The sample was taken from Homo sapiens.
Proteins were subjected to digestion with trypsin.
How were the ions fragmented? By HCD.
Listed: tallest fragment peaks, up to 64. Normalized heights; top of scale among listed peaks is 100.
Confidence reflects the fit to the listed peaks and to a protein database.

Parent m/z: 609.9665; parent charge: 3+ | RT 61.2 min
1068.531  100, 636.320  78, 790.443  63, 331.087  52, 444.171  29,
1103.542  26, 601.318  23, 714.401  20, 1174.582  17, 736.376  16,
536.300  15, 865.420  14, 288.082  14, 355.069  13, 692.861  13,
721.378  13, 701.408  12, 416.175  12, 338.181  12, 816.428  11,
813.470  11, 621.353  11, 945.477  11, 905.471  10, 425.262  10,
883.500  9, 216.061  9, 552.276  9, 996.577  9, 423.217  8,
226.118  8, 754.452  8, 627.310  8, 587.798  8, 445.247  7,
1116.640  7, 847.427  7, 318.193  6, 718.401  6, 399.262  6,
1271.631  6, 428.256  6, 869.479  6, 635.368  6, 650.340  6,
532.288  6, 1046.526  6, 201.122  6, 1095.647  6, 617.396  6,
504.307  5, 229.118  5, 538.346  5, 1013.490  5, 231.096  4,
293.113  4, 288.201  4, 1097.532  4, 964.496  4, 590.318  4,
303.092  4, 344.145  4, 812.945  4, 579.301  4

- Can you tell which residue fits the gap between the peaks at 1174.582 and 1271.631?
  The two peaks differ by 97.049; this matches proline (P), residue mass 97.053.

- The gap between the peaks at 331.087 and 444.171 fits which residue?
  Subtraction gives 113.084, which matches the residue mass of leucine or isoleucine (L/I) (113.084).

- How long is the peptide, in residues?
  Residue count: 16.

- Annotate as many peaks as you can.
  y11 2+ = 636.320 | b3 = 331.087 | b4 = 444.171 | y9 = 1103.542 | y10 = 1174.582 | y12 2+ = 692.861 | y5 = 701.408 | a4 = 416.175 | y6 = 816.428 | y7 = 945.477 | y3 = 425.262 | b2 = 216.061 | y9 2+ = 552.276 | internal PAG = 226.118 | y11-H2O 2+ = 627.310 | y10 2+ = 587.798 | y11 = 1271.631 | y8 = 1046.526 | y4 = 538.346 | y2 = 288.201 | a3 = 303.092 | internal DDL = 344.145

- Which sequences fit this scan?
  1. [Carbamyl]-GDDLLPAGTEDYIHIR | very high

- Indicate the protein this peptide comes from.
  Eukaryotic translation initiation factor 1b (EIF1B, O60739), residues 19 to 34 (other genes whose proteins hold it: 1).

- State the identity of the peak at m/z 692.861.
  m/z 692.861, ion y12 2+, the last 12 residues (LPAGTEDYIHIR), charge 2+.

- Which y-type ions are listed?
  y2, y3, y4, y5, y6, y7, y8, y9, y10, y11 and y12.

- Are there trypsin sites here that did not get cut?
  No missed cleavages.